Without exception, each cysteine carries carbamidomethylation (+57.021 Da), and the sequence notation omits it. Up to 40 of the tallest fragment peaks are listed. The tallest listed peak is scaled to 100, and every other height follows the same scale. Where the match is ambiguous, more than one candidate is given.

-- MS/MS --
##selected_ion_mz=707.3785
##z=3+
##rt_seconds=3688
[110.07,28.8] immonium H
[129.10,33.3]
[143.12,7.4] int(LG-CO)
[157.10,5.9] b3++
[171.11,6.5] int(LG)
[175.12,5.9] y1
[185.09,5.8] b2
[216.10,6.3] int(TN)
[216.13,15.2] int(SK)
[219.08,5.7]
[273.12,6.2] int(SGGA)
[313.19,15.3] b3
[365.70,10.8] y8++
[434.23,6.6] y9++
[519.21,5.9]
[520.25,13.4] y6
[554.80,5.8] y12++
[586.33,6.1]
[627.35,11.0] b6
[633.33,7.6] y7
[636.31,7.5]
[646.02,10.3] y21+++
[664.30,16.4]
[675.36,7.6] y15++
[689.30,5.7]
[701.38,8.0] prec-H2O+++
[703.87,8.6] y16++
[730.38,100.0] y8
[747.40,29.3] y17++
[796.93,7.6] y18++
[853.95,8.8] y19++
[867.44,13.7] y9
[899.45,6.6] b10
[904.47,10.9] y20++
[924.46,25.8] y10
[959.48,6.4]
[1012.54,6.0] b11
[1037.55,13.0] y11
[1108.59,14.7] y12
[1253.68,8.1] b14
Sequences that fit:
#1 PSKTNVSGGAIALGHPLGGSGSR (99%)
Modifications: none; Calculated mass: 2119.1134 Da; Error: +0.1 ppm; Explained intensity: 83%; Measured neutral mass: 2119.114 Da; Peptide ends: one end was not made by the enzyme; Residues whose order the peaks leave open: P1-S2, G9-A10, G18-S22

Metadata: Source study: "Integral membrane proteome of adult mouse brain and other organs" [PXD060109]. Organism: Mus musculus. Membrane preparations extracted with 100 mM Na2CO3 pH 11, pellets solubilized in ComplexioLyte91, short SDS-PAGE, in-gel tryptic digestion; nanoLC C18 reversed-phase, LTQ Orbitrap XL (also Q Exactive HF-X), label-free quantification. The sample: genotype: wild type; material: heart; extract: integral membrane fraction (carbonate-extracted); time: adult. Proteins were proteolysed with trypsin.